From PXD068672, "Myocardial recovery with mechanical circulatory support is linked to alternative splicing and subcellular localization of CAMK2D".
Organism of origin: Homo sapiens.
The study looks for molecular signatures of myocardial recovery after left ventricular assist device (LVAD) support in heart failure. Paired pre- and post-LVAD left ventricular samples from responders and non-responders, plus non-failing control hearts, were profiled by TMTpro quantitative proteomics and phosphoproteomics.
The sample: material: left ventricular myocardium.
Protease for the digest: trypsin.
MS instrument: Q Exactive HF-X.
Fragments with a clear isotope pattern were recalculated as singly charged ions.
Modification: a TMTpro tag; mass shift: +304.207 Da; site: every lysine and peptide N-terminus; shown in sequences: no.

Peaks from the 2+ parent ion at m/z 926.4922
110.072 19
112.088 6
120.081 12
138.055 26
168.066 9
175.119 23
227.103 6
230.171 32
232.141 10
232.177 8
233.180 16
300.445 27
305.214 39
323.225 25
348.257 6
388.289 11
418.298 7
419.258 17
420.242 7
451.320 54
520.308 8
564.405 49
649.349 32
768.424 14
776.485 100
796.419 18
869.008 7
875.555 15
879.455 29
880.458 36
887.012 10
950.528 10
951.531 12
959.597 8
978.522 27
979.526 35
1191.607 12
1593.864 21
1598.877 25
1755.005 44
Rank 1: NTEFT[Phospho]VPDLK
Chance of being right: 0.99
PTMs: phosphorylation on T5
Molecular formula: C68[13C]14H133N14[15N]4O27P
Protein's organism: Homo sapiens
Stretches of unproven order: P7-D8
Peak assignments: 120.081: immonium F; 305.214: intact tag; 419.258: b1; 451.320: y1; 520.308: b2; 564.405: y2; 649.349: b3; 768.424: a4; 776.485: y4; 796.419: b4; 875.555: y5; 879.455: b5-H3PO4; 978.522: b6-H3PO4